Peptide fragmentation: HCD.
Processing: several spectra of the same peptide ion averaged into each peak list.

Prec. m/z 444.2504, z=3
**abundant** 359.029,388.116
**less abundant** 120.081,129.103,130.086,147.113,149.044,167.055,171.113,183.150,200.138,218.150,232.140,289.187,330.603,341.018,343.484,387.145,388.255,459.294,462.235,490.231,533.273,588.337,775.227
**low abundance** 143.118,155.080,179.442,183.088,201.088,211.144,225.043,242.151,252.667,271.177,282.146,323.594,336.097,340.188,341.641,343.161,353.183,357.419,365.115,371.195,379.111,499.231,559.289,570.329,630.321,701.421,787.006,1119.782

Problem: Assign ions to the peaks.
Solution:
  147.113 y1 +K
  218.150 y2 +A
  289.187 y3 +A
  388.255 y4 +V
  459.294 y5 +A
  588.337 y6 +E
  701.421 y7 +L
  200.138 b2 +AK
  462.235 b4 +FD
  533.273 b5 +A
  630.321 b6 +P
  129.103 y1-H2O
  130.086 y1-NH3
  271.177 y3-H2O
  570.329 y6-H2O
  242.151 int(AVA)
  340.188 int(PLE)
  371.195 int(EAVA)
  120.081 immonium F

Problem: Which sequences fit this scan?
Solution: AKFDAPLEAVAAK
Estimated probability: 0.99
Competing matches: none close

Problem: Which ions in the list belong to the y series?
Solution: y1, y2, y3, y4, y5, y6 and y7.

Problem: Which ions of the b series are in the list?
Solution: b2, b4, b5 and b6.

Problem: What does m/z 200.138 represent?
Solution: m/z 200.138 corresponds to b2, i.e. the first 2 residues (AK), charge 1+.